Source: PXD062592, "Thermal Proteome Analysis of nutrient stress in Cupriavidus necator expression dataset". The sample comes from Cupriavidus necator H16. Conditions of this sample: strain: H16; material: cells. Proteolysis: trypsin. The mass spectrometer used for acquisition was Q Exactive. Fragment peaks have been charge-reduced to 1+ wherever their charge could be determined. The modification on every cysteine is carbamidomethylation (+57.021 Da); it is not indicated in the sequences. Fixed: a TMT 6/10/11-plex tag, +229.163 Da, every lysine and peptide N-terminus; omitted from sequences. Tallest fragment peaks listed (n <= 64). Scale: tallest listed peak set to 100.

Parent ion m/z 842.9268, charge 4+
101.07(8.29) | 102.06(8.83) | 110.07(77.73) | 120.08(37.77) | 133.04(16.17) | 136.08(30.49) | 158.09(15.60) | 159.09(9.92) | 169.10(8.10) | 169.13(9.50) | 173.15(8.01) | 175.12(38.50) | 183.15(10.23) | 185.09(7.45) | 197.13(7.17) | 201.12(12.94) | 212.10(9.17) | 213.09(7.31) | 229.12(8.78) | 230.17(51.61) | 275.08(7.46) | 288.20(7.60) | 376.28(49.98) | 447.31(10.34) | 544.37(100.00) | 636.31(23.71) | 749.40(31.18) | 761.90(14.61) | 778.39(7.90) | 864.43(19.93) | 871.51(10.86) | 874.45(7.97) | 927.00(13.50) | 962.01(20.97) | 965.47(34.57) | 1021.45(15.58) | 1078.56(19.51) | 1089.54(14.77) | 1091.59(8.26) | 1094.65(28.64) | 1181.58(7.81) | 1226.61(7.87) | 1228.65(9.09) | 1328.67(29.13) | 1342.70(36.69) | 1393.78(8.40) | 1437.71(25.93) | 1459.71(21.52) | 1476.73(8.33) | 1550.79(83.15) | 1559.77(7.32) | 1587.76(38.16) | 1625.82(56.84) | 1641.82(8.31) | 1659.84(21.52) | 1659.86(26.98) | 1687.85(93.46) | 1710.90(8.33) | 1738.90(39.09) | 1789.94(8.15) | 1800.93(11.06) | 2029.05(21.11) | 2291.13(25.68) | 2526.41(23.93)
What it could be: {"MDELGVTNHPNLHLVEFDLTDLSTCIR": "99%"}
Mods: only the fixed ones
Elemental formula: C143[13C]4H235N38[15N]O47S2
Calculated mass: 3367.6744 Da
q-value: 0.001
Source protein: GDP-mannose 4,6-dehydratase (gmd, Q0K7P5)
Position in protein: 45-71
Explained peaks:
| m/z | ion |
|---|---|
| 175.12 | y1 |
| 288.20 | y2 |
| 636.31 | y5 |
| 749.40 | y6 |
| 864.43 | y7 |
| 965.47 | y8 |
| 1078.56 | y9 |
| 874.45 | b6 |
| 1089.54 | b8 |
| 1226.61 | b9 |
| 1437.71 | b11 |
| 1550.79 | b12 |
| 1687.85 | b13 |
| 1800.93 | b14 |
| 2029.05 | b16 |
| 2291.13 | b18 |
| 158.09 | y1-17 |
| 1659.86 | a13 |
| 201.12 | internal-VT |
| 212.10 | internal-PN |
| 229.12 | internal-VE |
| 102.06 | imm(E) |
| 110.07 | imm(H) |
| 120.08 | imm(F) |
| 133.04 | imm(C(cam)) |
| 230.17 | cleaved tag |